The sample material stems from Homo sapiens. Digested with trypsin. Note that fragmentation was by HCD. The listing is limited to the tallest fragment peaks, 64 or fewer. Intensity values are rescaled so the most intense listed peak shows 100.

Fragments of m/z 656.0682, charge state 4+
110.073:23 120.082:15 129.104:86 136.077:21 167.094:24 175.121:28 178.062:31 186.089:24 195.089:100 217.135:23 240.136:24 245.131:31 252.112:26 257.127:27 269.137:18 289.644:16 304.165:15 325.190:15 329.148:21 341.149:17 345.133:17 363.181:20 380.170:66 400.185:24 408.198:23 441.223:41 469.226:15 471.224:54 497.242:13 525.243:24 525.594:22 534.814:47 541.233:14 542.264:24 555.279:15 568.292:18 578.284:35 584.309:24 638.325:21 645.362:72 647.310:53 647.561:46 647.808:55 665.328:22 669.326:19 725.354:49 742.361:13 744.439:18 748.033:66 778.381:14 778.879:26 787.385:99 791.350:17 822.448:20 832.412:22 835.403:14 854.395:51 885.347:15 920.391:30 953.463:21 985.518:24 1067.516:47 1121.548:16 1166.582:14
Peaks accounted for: 110.073 is imm H | 120.082 is imm F | 136.077 is imm Y | 167.094 is a2 | 175.121 is y1 | 186.089 is internal GQ | 195.089 is b2 | 217.135 is internal PF-CO | 245.131 is internal PF | 252.112 is b3 | 289.644 is y4(2+) | 304.165 is y2 | 341.149 is internal PGAD | 363.181 is y5(2+) | 380.170 is b4 | 408.198 is internal PFY | 441.223 is y3 | 541.233 is internal PGADAE | 578.284 is y4 | 665.328 is y10(2+) | 725.354 is y5 | 748.033 is y19(3+) | 778.381 is y12-H2O(2+) | 778.879 is y12-NH3(2+) | 787.385 is y12(2+) | 791.350 is b9 | 854.395 is y6 | 920.391 is b10 | 953.463 is y7 | 1067.516 is y8 | 1121.548 is y19(2+) | 1166.582 is y9
Interpretation: GHGQPGADAEKPFYVNVEFHHER
Certainty: 0.99
Theoretical neutral mass: 2620.2207 Da | Explained intensity: 53% | Backbone bonds with an ion: 16 of 22 | Protein: Breakpoint cluster region protein (BCR, P11274) | Organism: Homo sapiens | Order not shown by the fragments: G1-H2, P5-A9, P12-F13